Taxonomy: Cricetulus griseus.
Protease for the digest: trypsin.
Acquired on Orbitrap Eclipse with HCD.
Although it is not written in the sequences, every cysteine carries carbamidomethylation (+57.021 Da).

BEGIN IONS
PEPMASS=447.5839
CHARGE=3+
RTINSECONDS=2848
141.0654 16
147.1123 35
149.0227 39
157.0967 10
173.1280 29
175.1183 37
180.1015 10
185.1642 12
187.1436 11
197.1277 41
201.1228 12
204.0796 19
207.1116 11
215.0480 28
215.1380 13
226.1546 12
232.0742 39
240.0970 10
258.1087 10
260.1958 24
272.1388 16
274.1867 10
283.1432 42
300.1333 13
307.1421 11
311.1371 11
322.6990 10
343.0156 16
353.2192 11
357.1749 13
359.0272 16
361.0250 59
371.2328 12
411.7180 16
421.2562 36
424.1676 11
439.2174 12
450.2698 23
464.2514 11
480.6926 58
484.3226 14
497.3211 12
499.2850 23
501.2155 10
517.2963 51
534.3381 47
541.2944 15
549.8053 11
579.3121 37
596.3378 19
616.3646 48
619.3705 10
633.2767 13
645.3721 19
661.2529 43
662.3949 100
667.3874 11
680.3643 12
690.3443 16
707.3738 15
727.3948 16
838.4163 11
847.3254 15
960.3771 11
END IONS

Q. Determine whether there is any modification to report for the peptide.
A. The answer is no.

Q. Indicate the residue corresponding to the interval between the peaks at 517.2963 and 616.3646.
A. Here the gap is 99.0683, a match for valine (V) with its residue mass of 99.0684.

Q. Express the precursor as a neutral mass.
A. With 1.00728 as the proton mass, (m/z − 1.00728) × 3 = 1339.730 Da.

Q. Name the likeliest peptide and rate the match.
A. ELKPEQVEQLK [99%]

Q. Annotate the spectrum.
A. 147.1123 [y1+]; 215.1380 [a2+]; 260.1958 [y2+]; 353.2192 [b3-H2O+]; 357.1749 [int. EQV]; 450.2698 [b4-H2O+]; 499.2850 [y4-H2O+]; 517.2963 [y4+]; 541.2944 [y9-NH3++]; 549.8053 [y9++]; 579.3121 [b5-H2O+]; 616.3646 [y5+]; 707.3738 [b6-H2O+]; 727.3948 [y6-NH3+]

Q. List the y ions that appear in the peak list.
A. y1, y2, y4, y5 and y9.

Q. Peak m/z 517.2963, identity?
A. The peak at m/z 517.2963 is assigned to y4+, which represents the last 4 residues (EQLK), charge 1+.

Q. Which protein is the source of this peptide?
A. Nuclear RNA export factor 1 (H671_3g9643, G3II27), residues 205 to 215; it is shared, with other genes numbering 1.

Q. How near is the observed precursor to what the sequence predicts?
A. Since the calculated m/z is 447.5855, the error works out to -3.6 ppm.